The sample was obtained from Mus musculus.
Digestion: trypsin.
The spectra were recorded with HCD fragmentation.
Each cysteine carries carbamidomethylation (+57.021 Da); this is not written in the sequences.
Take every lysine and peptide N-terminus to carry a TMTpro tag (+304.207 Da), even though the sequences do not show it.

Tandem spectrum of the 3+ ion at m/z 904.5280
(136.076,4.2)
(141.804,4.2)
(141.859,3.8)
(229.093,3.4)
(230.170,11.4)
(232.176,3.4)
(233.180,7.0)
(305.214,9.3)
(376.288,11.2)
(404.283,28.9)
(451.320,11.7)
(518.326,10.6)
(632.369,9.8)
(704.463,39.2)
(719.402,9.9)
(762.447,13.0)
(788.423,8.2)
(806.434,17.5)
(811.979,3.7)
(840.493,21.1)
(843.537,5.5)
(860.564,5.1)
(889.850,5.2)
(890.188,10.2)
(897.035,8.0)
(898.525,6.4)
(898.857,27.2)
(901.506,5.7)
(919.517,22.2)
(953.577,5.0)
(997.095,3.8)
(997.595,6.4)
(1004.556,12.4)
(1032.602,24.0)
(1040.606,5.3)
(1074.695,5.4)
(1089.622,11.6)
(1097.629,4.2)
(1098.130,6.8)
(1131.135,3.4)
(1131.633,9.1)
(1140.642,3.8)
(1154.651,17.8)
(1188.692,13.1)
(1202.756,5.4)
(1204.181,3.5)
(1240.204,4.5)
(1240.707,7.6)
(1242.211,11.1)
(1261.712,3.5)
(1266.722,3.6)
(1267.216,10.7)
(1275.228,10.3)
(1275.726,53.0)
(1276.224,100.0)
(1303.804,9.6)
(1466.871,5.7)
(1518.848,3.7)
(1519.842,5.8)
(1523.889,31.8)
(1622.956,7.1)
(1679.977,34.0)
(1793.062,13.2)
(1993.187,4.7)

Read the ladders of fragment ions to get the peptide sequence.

Taking the precursor at m/z 904.5280 with its charge of 3+, we get a neutral mass of 2710.562 Da.

Series: y; read from: C-terminus; start: water plus a proton (19.018):
y1 451.320: +432.302 = K(+304.21)
y? 704.463: +253.143 = tentatively P + R, order unknown
y? 860.564: +156.101 = R
y? 1074.695: +214.131 = tentatively L/I + T, order unknown
y? 1202.756: +128.061 = Q
y? 1303.804: +101.048 = T
y? 1466.871: +163.067 = Y
y? 1523.889: +57.018 = G
y? 1622.956: +99.067 = V
y? 1679.977: +57.021 = G
y? 1793.062: +113.085 = L/I
y? 1993.187: +200.125 = tentatively L/I + S, or T + V, order unknown
From the final y ion to the whole peptide (MH+): 718.38 = an unread stretch

Stepping through the b ions from the N-terminus, beginning from a proton (1.007):
b1 404.283: +403.276 = V with the terminal +304.21
b2 518.326: +114.043 = N
b3 632.369: +114.043 = N
b4 719.402: +87.033 = S
b5 806.434: +87.032 = S
b6 919.517: +113.083 = L/I
b7 1032.602: +113.085 = L/I
b8 1089.622: +57.020 = G
b9 1188.692: +99.070 = V

The steps fix VNNSSLLGVGYTQ{214.131}R{253.143}K, where a mass stands for residues that they leave open. Mass does not tell L from I, so L stands for either.

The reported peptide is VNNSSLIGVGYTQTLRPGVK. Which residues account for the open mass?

214.131 Da is TL, whose residues add up to 214.132.
253.143 Da is PGV, whose residues add up to 253.143.
Calculated mass 2710.563 Da; observed 2710.562 Da.

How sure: 99%
Assigned peaks: 136.08 = imm(Y) | 229.09 = internal-NN | 305.21 = tag ion | 376.29 = a1 | 404.28 = b1 | 451.32 = y1 | 518.33 = b2 | 632.37 = b3 | 704.46 = y4 | 719.40 = b4 | 762.45 = y11++ | 788.42 = b5-H2O | 806.43 = b5 | 811.98 = y12++ | 840.49 = y13++ | 843.54 = y5-NH3 | 860.56 = y5 | 897.04 = y14++ | 898.53 = prec-H2O+++ | 898.86 = prec-NH3+++ | 901.51 = b6-H2O | 919.52 = b6 | 953.58 = y15++ | 997.10 = y16++ | 997.60 = y16++ 13C | 1004.56 = b16++ | 1032.60 = b7 | 1040.61 = y17++ | 1074.70 = y7 | 1089.62 = b8 | 1097.63 = y18++ | 1098.13 = y18++ 13C | 1131.14 = b19++ | 1154.65 = y19++ | 1188.69 = b9 | 1202.76 = y8 | 1303.80 = y9 | 1466.87 = y10 | 1523.89 = y11 | 1622.96 = y12 | 1679.98 = y13 | 1793.06 = y14 | 1993.19 = y16